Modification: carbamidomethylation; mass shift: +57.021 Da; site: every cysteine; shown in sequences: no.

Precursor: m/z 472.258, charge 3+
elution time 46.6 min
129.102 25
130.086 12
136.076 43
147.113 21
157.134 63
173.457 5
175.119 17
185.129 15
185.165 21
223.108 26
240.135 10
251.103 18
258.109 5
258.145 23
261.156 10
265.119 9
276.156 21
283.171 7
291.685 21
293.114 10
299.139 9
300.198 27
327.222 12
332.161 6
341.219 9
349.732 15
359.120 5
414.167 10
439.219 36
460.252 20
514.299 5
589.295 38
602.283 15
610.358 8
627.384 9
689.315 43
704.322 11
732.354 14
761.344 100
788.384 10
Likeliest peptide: KKQELVSYYEK, 99%
Molecular formula: C65H103N15O20; Theoretical neutral mass: 1413.7504 Da; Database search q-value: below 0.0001; From protein: DegT/DnrJ/EryC1/StrS aminotransferase family protein (HMPREF0397_1958, D5RFH3); Organism: Fusobacterium nucleatum
Marked peaks: imm. Y (136.08) | y5 (689.32) | y3 (439.22) | b2²⁺ (129.10) | y2-H2O (258.15) | y2 (276.16) | y1 (147.11) | y4 (602.28) | y1-NH3 (130.09) | internal-SYY (414.17) | y6 (788.38) | b5 (627.38) | b5-NH3 (610.36) | b4 (514.30)

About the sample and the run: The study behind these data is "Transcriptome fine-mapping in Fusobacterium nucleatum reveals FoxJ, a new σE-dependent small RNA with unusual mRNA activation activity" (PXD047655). Sample organism: Fusobacterium nucleatum subsp. nucleatum ATCC 23726. Sample conditions: strain: ATCC 23726; material: cells; genome: NZ_CP028109.1. The protease here was trypsin. Precursors were fragmented using HCD; instrument: Orbitrap Fusion.